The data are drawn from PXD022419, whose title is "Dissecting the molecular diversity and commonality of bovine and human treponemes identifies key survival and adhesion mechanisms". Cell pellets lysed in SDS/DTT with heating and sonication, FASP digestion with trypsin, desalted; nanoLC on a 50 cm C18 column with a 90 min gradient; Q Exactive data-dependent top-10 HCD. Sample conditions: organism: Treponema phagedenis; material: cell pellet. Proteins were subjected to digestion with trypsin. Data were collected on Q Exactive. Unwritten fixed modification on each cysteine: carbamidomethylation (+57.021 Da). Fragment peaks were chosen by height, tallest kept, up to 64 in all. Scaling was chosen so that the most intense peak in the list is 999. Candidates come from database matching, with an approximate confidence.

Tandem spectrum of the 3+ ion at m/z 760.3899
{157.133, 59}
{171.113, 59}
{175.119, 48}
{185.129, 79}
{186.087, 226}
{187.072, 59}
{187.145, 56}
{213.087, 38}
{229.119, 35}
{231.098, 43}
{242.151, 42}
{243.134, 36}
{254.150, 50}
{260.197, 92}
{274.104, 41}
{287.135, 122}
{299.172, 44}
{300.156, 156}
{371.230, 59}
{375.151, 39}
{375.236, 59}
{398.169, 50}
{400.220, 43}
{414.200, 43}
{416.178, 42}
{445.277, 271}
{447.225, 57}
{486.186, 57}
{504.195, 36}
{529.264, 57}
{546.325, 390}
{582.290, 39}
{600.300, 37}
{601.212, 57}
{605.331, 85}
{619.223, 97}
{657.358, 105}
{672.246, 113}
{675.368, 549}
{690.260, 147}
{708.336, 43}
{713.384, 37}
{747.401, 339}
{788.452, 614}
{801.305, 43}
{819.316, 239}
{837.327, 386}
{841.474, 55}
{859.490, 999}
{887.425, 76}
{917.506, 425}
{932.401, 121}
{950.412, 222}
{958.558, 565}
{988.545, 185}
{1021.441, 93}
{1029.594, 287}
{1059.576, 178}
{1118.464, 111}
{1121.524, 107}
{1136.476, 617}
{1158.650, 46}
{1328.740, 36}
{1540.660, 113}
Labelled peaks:
* 260.197 = y2
* 445.277 = y4
* 546.325 = y5
* 675.368 = y6
* 788.452 = y7
* 859.490 = y8
* 958.558 = y9
* 1029.594 = y10
* 1328.740 = y13
* 274.104 = b3
* 375.151 = b4
* 504.195 = b5
* 619.223 = b6
* 690.260 = b7
* 837.327 = b8
* 950.412 = b9
* 1021.441 = b10
* 1136.476 = b11
* 371.230 = y3-17
* 657.358 = y6-18
* 841.474 = y8-18
* 486.186 = b5-18
* 601.212 = b6-18
* 672.246 = b7-18
* 819.316 = b8-18
* 932.401 = b9-18
* 1118.464 = b11-18
* 157.133 = internal-IA-28
* 171.113 = internal-AV
* 185.129 = internal-IA
* 187.072 = internal-GE
* 213.087 = internal-ET-18
* 229.119 = internal-DL
* 231.098 = internal-ET
* 242.151 = internal-QI
* 243.134 = internal-LE
* 287.135 = internal-TGQ
* 300.156 = internal-IAD
* 400.220 = internal-TGQI
* 416.178 = internal-ETGQ
* 447.225 = internal-DAFI
Match: SGETEDAFIADLAVALETGQIK isolated at M+1
Confidence: 90%
Could also be: n/a
Mods: none
Molecular formula: C99H160N24O37
Monoisotopic mass: 2277.1376 Da
Measured neutral mass: 2278.148 Da (M+1 peak)
Probable co-eluting peptide: ANIDPSAAFYAVAAGIAATESLR, 3+, precursor 760.39. Ions: y1 175.119, b2 186.087, b3 299.172, y3 375.236, b4 414.200, y7 747.401, b9 887.425, y9 917.506, y10 988.545, y11 1059.576, b11 1121.524, y12 1158.650